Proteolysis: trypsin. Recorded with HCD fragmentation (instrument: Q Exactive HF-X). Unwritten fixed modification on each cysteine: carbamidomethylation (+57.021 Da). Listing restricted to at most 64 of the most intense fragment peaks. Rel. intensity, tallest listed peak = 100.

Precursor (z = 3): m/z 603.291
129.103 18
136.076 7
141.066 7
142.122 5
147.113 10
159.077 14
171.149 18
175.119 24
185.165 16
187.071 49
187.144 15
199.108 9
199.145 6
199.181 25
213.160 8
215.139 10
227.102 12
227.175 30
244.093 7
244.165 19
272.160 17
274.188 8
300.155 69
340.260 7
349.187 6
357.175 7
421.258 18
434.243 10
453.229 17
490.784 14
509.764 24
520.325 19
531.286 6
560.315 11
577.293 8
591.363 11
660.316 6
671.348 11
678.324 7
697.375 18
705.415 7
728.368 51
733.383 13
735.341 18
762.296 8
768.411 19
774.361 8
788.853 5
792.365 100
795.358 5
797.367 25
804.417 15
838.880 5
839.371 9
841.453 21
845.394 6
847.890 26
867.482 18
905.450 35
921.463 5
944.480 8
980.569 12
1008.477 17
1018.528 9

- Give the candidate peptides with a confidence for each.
  ITNERDGDSDNAVFVR - confident

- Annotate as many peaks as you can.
  y1 = 175.119 | y2 = 274.188 | y3 = 421.258 | y4 = 520.325 | y5 = 591.363 | y14^2 = 797.367 | y15^2 = 847.890 | b2 = 215.139 | y14-NH3^2 = 788.853 | y15-H2O^2 = 838.880 | y15-NH3^2 = 839.371 | a2 = 187.144
Further peaks fit a co-eluting peptide: ILIVAHGNTIR (2+), giving b2 = 227.175 | b3 = 340.260 | y5 = 560.315 | y6 = 697.375 | y7 = 768.411 | y8 = 867.482 | y9 = 980.569